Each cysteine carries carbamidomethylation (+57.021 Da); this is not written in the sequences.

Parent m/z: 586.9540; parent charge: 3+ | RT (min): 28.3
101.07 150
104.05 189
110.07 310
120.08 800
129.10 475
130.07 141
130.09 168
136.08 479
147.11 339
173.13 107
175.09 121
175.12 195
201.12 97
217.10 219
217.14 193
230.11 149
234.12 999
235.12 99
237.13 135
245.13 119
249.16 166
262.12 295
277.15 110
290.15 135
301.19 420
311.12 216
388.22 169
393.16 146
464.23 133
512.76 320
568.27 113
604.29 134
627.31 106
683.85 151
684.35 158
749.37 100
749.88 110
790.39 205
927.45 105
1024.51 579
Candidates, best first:
#1 NFMLTQPHSVSESPGK (confidence 0.99)
Mods: none; Molecular formula: C76H119N21O25S; Monoisotopic mass: 1757.8407 Da; Bonds covered: 10 of 15; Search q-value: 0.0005; Protein: Immunoglobulin lambda variable 6-57 (IGLV6-57, P01721); Precursor neutral mass: 1757.840 Da; Cleavage: one end was not made by the enzyme; Residues whose order the peaks leave open: N1-F2, T5-Q6, S9-V10, S11-E12, P14-G15
Fragment assignments:
mz,ion
101.07,Imm-Q
104.05,Imm-M
110.07,Imm-H
120.08,Imm-F
129.10,y1-H2O
130.09,y1-NH3
147.11,y1
217.14,internal ML-CO
230.11,internal TQ
234.12,a2
235.12,internal PH
245.13,internal ML
262.12,b2
301.19,y3
388.22,y4
393.16,b3
464.23,y9++
512.76,y10++
568.27,y11-NH3++
604.29,y6
627.31,y12++
683.85,y13++
684.35,y13++ M+1
749.37,y14++
749.88,y14++ M+1
790.39,y8
927.45,y9
1024.51,y10

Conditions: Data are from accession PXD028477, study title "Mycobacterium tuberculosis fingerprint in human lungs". Species in the dataset: Homo sapiens and Mycobacterium tuberculosis H37Rv. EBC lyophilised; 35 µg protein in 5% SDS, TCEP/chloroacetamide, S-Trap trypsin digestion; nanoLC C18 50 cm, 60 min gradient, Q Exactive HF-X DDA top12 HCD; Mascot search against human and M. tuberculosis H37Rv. Recorded for this sample: material: exhaled breath condensate; extract: total protein, trypsin digest. For digestion, trypsin was used. These spectra were measured on Q Exactive HF-X.